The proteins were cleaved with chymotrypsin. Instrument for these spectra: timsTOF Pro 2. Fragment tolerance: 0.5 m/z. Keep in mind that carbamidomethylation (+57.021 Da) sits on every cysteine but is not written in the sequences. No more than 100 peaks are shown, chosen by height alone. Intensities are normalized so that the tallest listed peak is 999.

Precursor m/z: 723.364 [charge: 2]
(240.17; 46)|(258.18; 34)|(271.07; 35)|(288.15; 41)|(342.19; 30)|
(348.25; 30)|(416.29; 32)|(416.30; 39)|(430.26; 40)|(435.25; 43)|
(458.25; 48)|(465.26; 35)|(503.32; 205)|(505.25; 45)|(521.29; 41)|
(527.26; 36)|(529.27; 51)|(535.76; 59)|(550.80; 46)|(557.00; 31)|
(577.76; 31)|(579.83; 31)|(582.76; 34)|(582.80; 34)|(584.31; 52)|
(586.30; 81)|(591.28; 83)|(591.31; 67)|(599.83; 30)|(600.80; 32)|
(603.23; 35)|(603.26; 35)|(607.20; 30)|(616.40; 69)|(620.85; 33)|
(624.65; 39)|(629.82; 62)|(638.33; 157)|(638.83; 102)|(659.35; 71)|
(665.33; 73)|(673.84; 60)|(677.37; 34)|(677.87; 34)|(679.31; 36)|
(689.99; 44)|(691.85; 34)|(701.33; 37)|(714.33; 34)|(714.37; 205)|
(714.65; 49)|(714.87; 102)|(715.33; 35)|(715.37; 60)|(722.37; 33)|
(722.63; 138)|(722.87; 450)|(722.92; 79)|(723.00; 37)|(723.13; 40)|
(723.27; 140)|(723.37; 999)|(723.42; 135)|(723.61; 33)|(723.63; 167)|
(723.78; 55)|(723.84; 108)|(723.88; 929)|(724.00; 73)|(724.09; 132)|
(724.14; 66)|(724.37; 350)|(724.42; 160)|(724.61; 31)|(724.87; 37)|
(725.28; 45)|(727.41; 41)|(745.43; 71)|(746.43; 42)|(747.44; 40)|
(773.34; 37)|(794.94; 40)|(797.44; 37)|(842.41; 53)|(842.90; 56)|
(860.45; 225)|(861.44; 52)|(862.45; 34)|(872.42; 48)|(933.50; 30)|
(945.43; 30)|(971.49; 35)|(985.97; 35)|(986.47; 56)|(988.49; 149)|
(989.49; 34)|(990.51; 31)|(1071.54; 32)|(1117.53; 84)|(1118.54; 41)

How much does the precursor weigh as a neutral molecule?
It is 1444.713 Da, since (m/z − 1.00728) × 2 gives that value.

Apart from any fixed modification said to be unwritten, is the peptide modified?
Nope.

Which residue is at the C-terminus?
Leucine or isoleucine, written L/I.

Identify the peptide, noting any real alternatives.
{"VASAEQDELSQRL": 0.99}

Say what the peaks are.
b3-18 (240.17), b3 (258.18), y2 (288.15), y3 (416.30), a5 (430.26), b5 (458.25), y4 (503.32), b6 (586.30), y5 (616.40), y11^2+ (638.33), y12^2+ (673.84), b7 (701.33), p-18^2+ (714.37), y6-18 (727.41), y6 (745.43), y6 iso1 (746.43), y7-18 (842.41), y7 (860.45), y7 iso1 (861.44), y8-17 (971.49), y8 (988.49), y8 iso1 (989.49), y9 (1117.53), y9 iso1 (1118.54)

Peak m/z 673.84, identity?
The peak at m/z 673.84 is y12^2+: the last 12 residues (ASAEQDELSQRL), charge 2+.

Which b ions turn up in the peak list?
b3, b5, b6 and b7.

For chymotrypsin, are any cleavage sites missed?
Total missed: 1 (after L9).